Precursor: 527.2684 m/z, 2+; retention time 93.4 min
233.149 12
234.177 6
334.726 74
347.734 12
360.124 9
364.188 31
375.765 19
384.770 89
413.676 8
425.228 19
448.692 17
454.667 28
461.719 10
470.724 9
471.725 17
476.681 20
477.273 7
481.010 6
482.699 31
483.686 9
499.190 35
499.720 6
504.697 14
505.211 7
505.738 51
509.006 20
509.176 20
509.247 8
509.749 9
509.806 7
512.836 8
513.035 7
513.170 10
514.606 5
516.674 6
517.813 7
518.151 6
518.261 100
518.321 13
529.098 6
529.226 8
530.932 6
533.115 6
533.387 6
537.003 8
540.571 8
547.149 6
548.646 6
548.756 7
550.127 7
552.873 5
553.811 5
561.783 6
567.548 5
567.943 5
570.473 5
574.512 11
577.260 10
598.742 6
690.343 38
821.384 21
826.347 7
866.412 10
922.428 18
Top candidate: FSVENIMTL
P(correct): 99%
PTMs: none; Chemical formula: C47H76N10O15S; Calculated mass: 1052.5212 Da; Precursor mass error: +1.0 ppm; Matched intensity: 24%; Bond coverage: 4 of 8; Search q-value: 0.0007; Source protein: Forkhead box protein C2 (FOXC2, Q99958); Position in protein: 270-278; Observed mass: 1052.522 Da; Residues whose order the peaks leave open: F1-N5
Peak identities: 233.15: y2, 364.19: y3, 477.27: y4, 518.26: precursor-H2O^2, 577.26: b5, 690.34: b6, 821.38: b7, 922.43: b8

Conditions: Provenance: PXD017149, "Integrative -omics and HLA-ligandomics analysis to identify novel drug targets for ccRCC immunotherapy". Derived from Homo sapiens. The sample: material: tumor tissue; clinical group: clear cell renal cell carcinoma; extract: HLA class I peptides (W6/32 immunoprecipitation). Proteolytic digestion was not part of the sample preparation. Acquisition: CID on LTQ Orbitrap.